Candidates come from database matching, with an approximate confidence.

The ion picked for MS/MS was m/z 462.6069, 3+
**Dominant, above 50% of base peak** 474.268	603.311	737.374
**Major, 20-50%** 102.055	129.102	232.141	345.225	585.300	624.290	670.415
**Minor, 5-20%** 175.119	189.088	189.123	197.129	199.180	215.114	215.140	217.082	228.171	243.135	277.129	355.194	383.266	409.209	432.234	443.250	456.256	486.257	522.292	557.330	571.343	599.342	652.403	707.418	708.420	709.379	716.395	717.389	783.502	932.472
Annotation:
102.06 → imm E
175.12 → y1
189.09 → internal SE-CO
215.11 → y2-NH3
215.14 → internal EI-CO
217.08 → internal SE
228.17 → b2
232.14 → y2
243.14 → internal EI
345.23 → y3
443.25 → internal IISE
456.26 → y4-H2O
474.27 → y4
585.30 → y5-H2O
603.31 → y5
652.40 → b6-H2O
670.42 → b6
716.40 → y6
783.50 → b7
932.47 → y8
Peptide: VKIISEIEEIGR (confident, 98%)
Modified residues: none
Formula: C61H108N16O20
Theoretical neutral mass: 1384.7926 Da
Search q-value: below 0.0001
Taxon: Methanococcus maripaludis

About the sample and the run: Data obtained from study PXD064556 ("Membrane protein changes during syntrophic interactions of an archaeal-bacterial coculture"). Species listed for the study: Nitratidesulfovibrio vulgaris str. Hildenborough and Methanococcus maripaludis S2. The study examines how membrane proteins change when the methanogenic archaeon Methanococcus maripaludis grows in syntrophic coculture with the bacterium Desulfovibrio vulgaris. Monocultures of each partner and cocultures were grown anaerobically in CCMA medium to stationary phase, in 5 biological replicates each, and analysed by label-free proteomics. Sample conditions: treatment: monoculture; material: whole cells; medium: CCMA medium, anaerobic, 37 °C; time: stationary phase. Peptides were generated by digestion with trypsin. Run on Orbitrap Exploris 480, fragmented with HCD.